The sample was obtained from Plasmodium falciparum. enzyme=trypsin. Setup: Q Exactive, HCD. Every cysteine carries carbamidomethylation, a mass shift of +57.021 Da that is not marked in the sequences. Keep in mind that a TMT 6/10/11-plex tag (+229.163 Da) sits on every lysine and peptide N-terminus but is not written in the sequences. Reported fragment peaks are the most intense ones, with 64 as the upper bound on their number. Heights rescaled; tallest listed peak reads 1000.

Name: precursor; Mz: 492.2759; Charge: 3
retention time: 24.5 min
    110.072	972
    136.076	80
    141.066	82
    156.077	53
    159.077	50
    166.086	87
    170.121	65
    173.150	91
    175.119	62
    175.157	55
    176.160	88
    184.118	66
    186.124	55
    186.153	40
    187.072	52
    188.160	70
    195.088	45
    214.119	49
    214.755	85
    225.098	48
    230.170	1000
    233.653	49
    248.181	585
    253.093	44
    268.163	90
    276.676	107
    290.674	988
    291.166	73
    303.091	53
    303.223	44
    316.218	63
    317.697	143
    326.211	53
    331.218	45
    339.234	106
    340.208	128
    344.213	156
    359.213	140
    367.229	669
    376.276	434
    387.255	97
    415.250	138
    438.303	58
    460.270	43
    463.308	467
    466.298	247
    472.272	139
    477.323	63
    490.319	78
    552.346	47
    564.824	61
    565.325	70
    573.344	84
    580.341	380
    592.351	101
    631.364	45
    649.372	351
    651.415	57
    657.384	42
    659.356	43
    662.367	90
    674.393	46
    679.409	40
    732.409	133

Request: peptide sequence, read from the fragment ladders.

The precursor ion (m/z 492.2759, charge 3+) has a neutral mass of 1473.806 Da.

y ions: C-terminus first, starting mass water plus a proton (19.018):
y1 376.276: +357.258 = K(+229.16)
y2 463.308: +87.032 = S
y3 592.351: +129.043 = E
y4 649.372: +57.021 = G
The whole peptide (MH+) lies 825.44 above the last y ion, matching residues not identified by this step

b series, reading in from the N-terminus, initial value a proton (1.007):
b1 367.229: +366.222 = H with the terminal +229.16
b2 466.298: +99.069 = V
b3 580.341: +114.043 = N
b4 679.409: +99.068 = V

The complement of y 649.372 lies 147.04 from b 679.409: M(+15.99)

It matches HVNVM[+15.9949]GESK, which is 1473.802 Da by calculation.

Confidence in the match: confident
Peak assignments:
| m/z | ion |
|---|---|
| 110.072 | imm H |
| 159.077 | int(GE-CO) |
| 184.118 | b1++ |
| 186.124 | int(VN-CO) |
| 187.072 | int(GE) |
| 214.119 | int(VN) |
| 230.170 | intact tag |
| 233.653 | b2++ |
| 290.674 | b3++ |
| 339.234 | a1 |
| 340.208 | b4++ |
| 367.229 | b1 |
| 376.276 | y1 |
| 438.303 | a2 |
| 463.308 | y2 |
| 466.298 | b2 |
| 552.346 | a3 |
| 580.341 | b3 |
| 592.351 | y3 |
| 631.364 | y4-H2O |
| 649.372 | y4 |
| 651.415 | a4 |
| 679.409 | b4 |
| 732.409 | y5-CH4SO |